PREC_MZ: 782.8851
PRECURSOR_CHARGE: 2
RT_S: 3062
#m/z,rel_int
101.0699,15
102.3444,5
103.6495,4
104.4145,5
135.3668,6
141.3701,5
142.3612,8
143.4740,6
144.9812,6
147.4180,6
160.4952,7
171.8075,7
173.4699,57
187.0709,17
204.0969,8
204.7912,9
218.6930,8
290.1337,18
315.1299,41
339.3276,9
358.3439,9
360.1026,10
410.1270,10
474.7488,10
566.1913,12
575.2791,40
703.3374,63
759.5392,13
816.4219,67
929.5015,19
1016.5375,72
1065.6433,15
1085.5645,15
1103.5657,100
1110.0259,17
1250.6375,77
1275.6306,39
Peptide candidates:
- GEQFSSLIQREPSS 0.99
Modified residues: none
Molecular formula: C66H105N19O25
Matched intensity: 70%
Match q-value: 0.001
Protein: E3 ubiquitin-protein ligase NEDD4-like (NEDD4L, Q96PU5)
Position in protein: 323-336
Organism: Homo sapiens
Marked peaks: 290.1337 [y3], 575.2791 [y5], 703.3374 [y6], 816.4219 [y7], 929.5015 [y8], 1016.5375 [y9], 1103.5657 [y10], 1250.6375 [y11], 187.0709 [b2], 315.1299 [b3], 1275.6306 [b11], 1085.5645 [y10-H2O], 101.0699 [imm Q]

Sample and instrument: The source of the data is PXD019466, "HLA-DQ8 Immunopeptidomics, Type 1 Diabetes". Taxonomy: Homo sapiens. Sample details: material: B lymphoblastoid cells (EBV-transformed), HLA-DQ8 immunopurified peptides; extract: anti-HLA-DQ immunoaffinity, acid elution. The peptides under study were measured in the absence of a protease digestion step. Instrument = Orbitrap Fusion.